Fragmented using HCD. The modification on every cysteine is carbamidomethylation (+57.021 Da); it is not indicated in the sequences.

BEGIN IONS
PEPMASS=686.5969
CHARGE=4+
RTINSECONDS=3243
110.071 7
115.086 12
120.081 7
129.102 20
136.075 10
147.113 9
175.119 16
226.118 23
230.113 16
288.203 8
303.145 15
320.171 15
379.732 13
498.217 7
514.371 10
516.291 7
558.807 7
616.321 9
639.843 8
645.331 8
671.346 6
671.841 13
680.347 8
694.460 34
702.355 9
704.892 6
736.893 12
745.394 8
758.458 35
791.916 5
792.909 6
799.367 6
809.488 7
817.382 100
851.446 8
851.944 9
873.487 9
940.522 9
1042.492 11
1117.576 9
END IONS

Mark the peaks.
b7 at 817.38, y6 at 758.46, y6-CH4SO at 694.46, int. PQ at 226.12, y1 at 175.12, int. QT at 230.11, b2 at 320.17, b2-NH3 at 303.15, y6^2 at 379.73, y11-NH3^2 at 671.84, y12^2 at 736.89, b9 at 1042.49, y4 at 514.37, immonium Y at 136.08, y14^2+i at 851.94, y7 at 873.49, b6 at 702.36, y10^2 at 616.32, y11^2 at 680.35, y14^2 at 851.45, b5 at 645.33, y2 at 288.20, b4 at 516.29, y7-CH4SO at 809.49, int. PVEGD at 498.22, y9^2 at 558.81, y11-H2O^2 at 671.35, b7-H2O at 799.37, y12-CH4SO^2 at 704.89, y13-H2O^2 at 791.92

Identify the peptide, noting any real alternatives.
YRPVEGDPQTQLQDDKDPM[+15.9949]LILR
Confidence: 99%
Could also be: none

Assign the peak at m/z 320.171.
The signal at m/z 320.171 is annotated b2: the first 2 residues (YR), charge 1+.